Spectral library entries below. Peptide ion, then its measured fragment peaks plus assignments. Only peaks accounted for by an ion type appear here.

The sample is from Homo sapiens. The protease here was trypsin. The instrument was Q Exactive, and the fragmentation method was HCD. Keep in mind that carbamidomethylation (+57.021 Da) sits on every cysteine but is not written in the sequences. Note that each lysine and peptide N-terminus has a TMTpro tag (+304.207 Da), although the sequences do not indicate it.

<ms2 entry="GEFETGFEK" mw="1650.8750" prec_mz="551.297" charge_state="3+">
<mz>102.06 120.08 159.08 177.10 205.10 249.12 277.12 281.68 305.21 362.23 451.32 463.28 491.28 562.35 580.36 610.35 620.33 638.34 727.43 739.39 767.39 784.45 868.43 907.45 925.46</mz>
<height>185 999 21 131 27 42 42 34 83 68 417 68 398 85 257 94 28 309 41 57 159 45 41 24 82</height>
<ann>"imm(E)" "imm(F)" "internal TG" "internal GF-CO" "internal GF" "internal EF-CO" "internal EF" "y2-H2O^2" "intact tag" "b1" "y1" "a2" "b2" "y2-H2O" "y2" "a3" "b3-H2O" "b3" "y3" "a4" "b4" "y4" "b5" "b6-H2O" "b6"</ann>
</ms2>
ID confidence: 0.99

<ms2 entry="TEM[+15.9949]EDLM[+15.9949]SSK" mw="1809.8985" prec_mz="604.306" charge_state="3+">
<mz>102.06 227.07 245.08 259.07 277.09 305.21 392.11 406.26 451.32 507.31 517.29 535.30 538.35 607.37 618.34 625.38 682.34 708.42 747.38 772.42 811.38 862.41 926.41 1039.49</mz>
<height>182 119 126 105 202 245 75 422 715 102 86 886 624 111 164 999 418 296 101 108 116 679 814 80</height>
<ann>"imm(E)" "internal ED-H2O" "internal ED" "internal EM[+15.9949]-H2O" "internal EM[+15.9949]" "intact tag" "internal M[+15.9949]ED" "b1" "y1" "a2" "b2-H2O" "b2" "y2" "y3-H2O" "b3-CH4SO" "y3" "b3" "y4-CH4SO" "b4-CH4SO" "y4" "b4" "b5-CH4SO" "b5" "b6"</ann>
</ms2>
ID confidence: 0.99

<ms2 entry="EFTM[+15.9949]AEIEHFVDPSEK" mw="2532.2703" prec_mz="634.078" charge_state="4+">
<mz>102.06 110.07 120.08 157.10 185.09 267.11 285.13 305.21 434.26 451.32 499.23 562.35 580.36 581.32 664.36 667.40 682.37 764.45 1029.49 1207.62</mz>
<height>338 718 715 104 118 135 100 211 371 999 146 124 363 277 360 300 212 186 99 124</height>
<ann>"imm(E)" "imm(H)" "imm(F)" "internal PS-CO" "internal PS" "internal EH" "internal HF" "intact tag" "b1" "y1" "internal HFVD" "y2-H2O" "y2" "b2" "b3-H2O" "y3" "b3" "y4" "b6" "b8-CH4SO"</ann>
</ms2>
ID confidence: 0.90

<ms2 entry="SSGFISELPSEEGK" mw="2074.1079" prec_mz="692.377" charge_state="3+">
<mz>102.06 120.08 167.08 185.09 199.07 217.08 305.21 392.25 451.32 508.34 536.30 619.37 637.38 655.37 683.37 766.42 796.45 853.46 865.47 883.48 950.51 1012.53</mz>
<height>230 664 114 154 102 124 215 113 594 519 421 161 251 195 999 103 204 182 226 133 314 301</height>
<ann>"imm(E)" "imm(F)" "internal PS-H2O" "internal PS" "internal SE-H2O" "internal SE" "intact tag" "b1" "y1" "y2" "b3" "y3-H2O" "y3" "a4" "b4" "y4" "b5" "y5" "b6-H2O" "b6" "y6" "b7"</ann>
</ms2>
ID confidence: 0.99